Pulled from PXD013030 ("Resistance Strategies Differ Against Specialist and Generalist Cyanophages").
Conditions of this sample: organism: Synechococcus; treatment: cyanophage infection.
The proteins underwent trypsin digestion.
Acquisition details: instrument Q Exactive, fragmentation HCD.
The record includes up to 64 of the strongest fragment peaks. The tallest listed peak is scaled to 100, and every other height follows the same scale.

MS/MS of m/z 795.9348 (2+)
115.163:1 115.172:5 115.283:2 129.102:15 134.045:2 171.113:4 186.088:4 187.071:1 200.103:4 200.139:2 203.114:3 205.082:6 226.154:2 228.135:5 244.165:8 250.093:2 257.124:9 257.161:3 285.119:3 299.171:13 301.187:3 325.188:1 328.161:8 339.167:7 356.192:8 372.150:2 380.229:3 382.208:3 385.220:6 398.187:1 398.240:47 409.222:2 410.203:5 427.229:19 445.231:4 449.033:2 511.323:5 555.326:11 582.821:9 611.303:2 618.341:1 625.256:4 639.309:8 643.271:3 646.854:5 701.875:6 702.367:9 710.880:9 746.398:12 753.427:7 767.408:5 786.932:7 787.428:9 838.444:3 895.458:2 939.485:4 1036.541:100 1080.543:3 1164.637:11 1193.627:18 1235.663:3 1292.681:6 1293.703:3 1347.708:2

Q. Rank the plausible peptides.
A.
1. VAQGAKPGEGGQLPGPK (firm)

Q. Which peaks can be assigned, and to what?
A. 129.102 is y1-H2O | 171.113 is b2 | 186.088 is internal QG | 187.071 is internal GE | 200.103 is internal AQ | 200.139 is internal AK | 226.154 is y2-H2O | 244.165 is y2 | 257.124 is internal AQG | 257.161 is internal GAK | 299.171 is b3 | 301.187 is y3 | 328.161 is internal AQGA | 339.167 is b4-NH3 | 356.192 is b4 | 372.150 is internal EGGQ | 380.229 is y4-H2O | 385.220 is internal QGAK | 398.240 is y4 | 409.222 is b5-H2O | 410.203 is b5-NH3 | 427.229 is b5 | 511.323 is y5 | 555.326 is b6 | 582.821 is y12^2 | 618.341 is y13^2 | 646.854 is y14^2 | 701.875 is y15-H2O^2 | 702.367 is y15-NH3^2 | 710.880 is y15^2 | 746.398 is y16^2 | 753.427 is y8 | 786.932 is prec-H2O^2 | 787.428 is prec-H2O^2 iso1 | 838.444 is b9 | 895.458 is b10 | 939.485 is y10 | 1036.541 is y11 | 1080.543 is b12 | 1164.637 is y12 | 1193.627 is b13 | 1235.663 is y13 | 1347.708 is b15